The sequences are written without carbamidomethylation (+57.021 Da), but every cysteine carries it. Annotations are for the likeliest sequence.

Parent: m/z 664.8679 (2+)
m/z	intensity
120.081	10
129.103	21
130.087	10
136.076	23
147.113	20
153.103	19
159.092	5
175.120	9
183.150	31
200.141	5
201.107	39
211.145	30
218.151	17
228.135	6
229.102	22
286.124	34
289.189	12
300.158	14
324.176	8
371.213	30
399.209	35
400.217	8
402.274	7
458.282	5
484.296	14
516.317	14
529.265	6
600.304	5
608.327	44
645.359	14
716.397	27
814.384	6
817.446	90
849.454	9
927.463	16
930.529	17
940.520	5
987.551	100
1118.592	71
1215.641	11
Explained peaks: [(147.113, "y1 +K"), (218.151, "y2 +A"), (289.189, "y3 +A"), (402.274, "y4 +L"), (516.317, "y5 +N"), (645.359, "y6 +E"), (716.397, "y7 +A"), (817.446, "y8 +T"), (930.529, "y9 +I"), (987.551, "y10 +G"), (1118.592, "y11 +M"), (1215.641, "y12 +P"), (608.327, "y12(2+)"), (211.145, "b2 +LP"), (399.209, "b4 +MG"), (927.463, "b9"), (129.103, "y1-H2O"), (130.087, "y1-NH3"), (200.141, "y2-H2O"), (400.217, "y8-H2O(2+)"), (324.176, "b3-H2O"), (183.150, "a2"), (371.213, "a4"), (201.107, "int(PM-CO)"), (228.135, "int(NL)"), (229.102, "int(PM)"), (286.124, "int(PMG)")]
Rank 1: LPMGITAENLAAK (confident)
Chemical formula: C58H101N15O18S
Calculated mass: 1327.7170 Da
Mass error: +3.2 ppm
Matched intensity: 85%

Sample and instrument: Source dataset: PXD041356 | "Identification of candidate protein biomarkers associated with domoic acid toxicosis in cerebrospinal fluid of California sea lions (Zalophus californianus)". Origin (species): Zalophus californianus. Sample details: material: cerebrospinal fluid; setting: stranded animals in rehabilitation, collected post-mortem. Proteins were proteolysed with trypsin. The experiment used Orbitrap Fusion Lumos as its mass spectrometer.